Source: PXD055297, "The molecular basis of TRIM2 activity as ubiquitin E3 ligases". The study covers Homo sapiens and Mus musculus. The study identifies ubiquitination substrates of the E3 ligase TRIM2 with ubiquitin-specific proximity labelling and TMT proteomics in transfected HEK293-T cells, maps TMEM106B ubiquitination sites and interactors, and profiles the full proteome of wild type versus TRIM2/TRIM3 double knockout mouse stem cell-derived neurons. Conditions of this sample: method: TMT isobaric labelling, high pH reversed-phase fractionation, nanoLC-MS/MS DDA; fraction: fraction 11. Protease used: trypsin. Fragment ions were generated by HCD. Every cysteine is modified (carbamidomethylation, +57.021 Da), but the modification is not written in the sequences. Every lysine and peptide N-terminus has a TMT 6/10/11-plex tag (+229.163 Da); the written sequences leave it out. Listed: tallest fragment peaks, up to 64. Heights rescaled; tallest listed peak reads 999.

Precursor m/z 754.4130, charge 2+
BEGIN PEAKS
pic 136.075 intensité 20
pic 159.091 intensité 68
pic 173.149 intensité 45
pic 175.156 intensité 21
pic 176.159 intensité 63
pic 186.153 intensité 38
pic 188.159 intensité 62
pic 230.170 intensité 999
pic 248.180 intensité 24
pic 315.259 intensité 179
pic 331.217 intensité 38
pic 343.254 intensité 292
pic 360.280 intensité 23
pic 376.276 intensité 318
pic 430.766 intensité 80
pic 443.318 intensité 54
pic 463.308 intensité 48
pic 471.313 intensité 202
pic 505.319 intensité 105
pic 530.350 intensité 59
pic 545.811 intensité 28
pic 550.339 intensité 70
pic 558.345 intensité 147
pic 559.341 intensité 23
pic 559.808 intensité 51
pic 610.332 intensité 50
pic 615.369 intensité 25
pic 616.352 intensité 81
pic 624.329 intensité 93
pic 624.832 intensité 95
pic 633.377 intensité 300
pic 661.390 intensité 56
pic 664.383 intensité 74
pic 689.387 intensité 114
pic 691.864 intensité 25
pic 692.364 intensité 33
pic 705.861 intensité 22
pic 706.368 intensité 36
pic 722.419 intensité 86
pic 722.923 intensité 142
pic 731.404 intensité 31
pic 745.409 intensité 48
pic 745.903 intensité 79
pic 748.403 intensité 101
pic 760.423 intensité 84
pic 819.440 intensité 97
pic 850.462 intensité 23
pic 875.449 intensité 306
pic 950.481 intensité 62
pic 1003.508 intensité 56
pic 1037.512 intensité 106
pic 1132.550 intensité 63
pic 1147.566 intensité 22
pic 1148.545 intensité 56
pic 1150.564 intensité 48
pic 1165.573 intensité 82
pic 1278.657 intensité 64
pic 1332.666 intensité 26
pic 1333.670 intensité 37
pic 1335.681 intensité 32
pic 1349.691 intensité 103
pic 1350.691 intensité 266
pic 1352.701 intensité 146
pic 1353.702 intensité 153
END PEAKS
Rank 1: LQSMADQEK [almost certain, 99%]
PTMs: only the fixed ones | Molecular formula: C58[13C]8H112N14[15N]2O21S | Monoisotopic mass: 1506.8118 Da | Intensity explained: 64% | Termini: one end was not made by the enzyme
Ion assignments: 230.17 [whole tag], 315.26 [a1], 343.25 [b1], 376.28 [y1], 443.32 [a2], 471.31 [b2], 505.32 [y2], 530.35 [a3], 558.35 [b3], 615.37 [y3-H2O], 616.35 [y3-NH3], 633.38 [y3], 661.39 [a4], 689.39 [b4], 745.41 [parent-H2O^2+], 745.90 [parent-NH3^2+], 748.40 [y4], 760.42 [b5], 819.44 [y5], 875.45 [b6], 950.48 [y6], 1003.51 [b7], 1037.51 [y7], 1132.55 [b8], 1147.57 [y8-H2O], 1148.55 [y8-NH3], 1165.57 [y8]